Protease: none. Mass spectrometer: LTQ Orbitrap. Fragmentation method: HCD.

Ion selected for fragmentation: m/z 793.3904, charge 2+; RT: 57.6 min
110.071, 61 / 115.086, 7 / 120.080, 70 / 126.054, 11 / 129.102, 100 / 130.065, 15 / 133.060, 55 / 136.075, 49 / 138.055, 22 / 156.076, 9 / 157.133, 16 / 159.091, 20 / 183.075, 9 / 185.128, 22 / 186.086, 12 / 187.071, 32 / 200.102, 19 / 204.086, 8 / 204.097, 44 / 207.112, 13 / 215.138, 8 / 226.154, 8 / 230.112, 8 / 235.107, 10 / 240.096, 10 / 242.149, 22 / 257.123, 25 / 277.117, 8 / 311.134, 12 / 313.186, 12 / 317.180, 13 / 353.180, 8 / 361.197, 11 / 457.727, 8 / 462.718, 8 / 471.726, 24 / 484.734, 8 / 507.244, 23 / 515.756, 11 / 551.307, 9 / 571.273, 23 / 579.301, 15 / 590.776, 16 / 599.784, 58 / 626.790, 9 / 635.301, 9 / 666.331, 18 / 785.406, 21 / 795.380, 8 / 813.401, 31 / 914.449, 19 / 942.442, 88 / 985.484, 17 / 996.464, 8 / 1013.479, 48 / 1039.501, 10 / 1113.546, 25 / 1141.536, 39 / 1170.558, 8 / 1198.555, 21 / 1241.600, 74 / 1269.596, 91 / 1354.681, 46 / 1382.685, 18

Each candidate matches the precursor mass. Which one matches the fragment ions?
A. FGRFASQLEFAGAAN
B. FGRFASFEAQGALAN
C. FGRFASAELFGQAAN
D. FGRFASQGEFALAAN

Option B, FGRFASFEAQGALAN. Number of matched b and y ions: 6 for A, 18 for B, 6 for C and 8 for D.

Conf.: secure, 99%
Fragment assignments: 133.060 is y1 | 204.097 is y2 | 317.180 is y3 | 361.197 is b3 | 579.301 is b5 | 666.331 is b6 | 813.401 is b7 | 942.442 is b8 | 471.726 is b8^2 | 1013.479 is b9 | 507.244 is b9^2 | 1141.536 is b10 | 571.273 is b10^2 | 1198.555 is b11 | 599.784 is b11^2 | 1269.596 is b12 | 635.301 is b12^2 | 1382.685 is b13 | 186.086 is y2-18 | 187.071 is y2-17 | 462.718 is b8-18^2 | 590.776 is b11-18^2 | 626.790 is b12-17^2 | 551.307 is a5 | 785.406 is a7 | 914.449 is a8 | 985.484 is a9 | 1113.546 is a10 | 1170.558 is a11 | 1241.600 is a12 | 1354.681 is a13 | 157.133 is AL-28 internal | 185.128 is AL internal | 200.102 is AQ internal | 207.112 is SF-28 internal | 235.107 is SF internal | 242.149 is GAL internal | 257.123 is AQG internal | 277.117 is FE internal | 313.186 is GALA internal | 120.080 is imm(F)